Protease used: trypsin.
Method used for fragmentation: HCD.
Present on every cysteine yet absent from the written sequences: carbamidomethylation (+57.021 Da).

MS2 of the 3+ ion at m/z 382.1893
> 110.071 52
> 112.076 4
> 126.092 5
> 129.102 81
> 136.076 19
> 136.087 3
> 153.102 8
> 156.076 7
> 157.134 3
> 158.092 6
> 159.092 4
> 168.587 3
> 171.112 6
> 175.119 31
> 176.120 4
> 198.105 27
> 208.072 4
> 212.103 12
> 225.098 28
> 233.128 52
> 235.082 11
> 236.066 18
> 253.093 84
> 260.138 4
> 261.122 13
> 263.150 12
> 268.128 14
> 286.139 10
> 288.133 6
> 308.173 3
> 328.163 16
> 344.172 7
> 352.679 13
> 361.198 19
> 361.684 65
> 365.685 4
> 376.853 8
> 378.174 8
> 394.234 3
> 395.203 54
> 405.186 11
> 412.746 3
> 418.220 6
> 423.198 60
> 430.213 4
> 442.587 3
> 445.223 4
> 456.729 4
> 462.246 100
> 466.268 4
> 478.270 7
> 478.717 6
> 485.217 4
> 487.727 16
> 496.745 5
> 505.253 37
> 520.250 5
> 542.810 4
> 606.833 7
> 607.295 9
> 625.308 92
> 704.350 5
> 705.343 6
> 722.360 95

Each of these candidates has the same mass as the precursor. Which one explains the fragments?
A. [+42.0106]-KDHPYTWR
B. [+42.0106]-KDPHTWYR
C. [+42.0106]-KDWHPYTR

Candidate A.

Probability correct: 99%
Assigned peaks:
* 110.071 = immonium H
* 136.076 = immonium Y
* 158.092 = y1-NH3
* 159.092 = immonium W
* 171.112 = b1
* 175.119 = y1
* 176.120 = y1 isotope
* 212.103 = b3++
* 225.098 = int. DH-CO
* 233.128 = int. PY-CO
* 253.093 = int. DH
* 260.138 = int. TW-CO
* 261.122 = int. PY
* 268.128 = b2-H2O
* 286.139 = b2
* 288.133 = int. TW
* 344.172 = y2-NH3
* 352.679 = y5-H2O++
* 361.198 = y2
* 361.684 = y5++
* 395.203 = a3
* 405.186 = b3-H2O
* 423.198 = b3
* 430.213 = y6++
* 445.223 = y3-NH3
* 462.246 = y3
* 478.717 = y7-H2O++
* 487.727 = y7++
* 520.250 = b4
* 607.295 = y4-H2O
* 625.308 = y4
* 704.350 = y5-H2O
* 722.360 = y5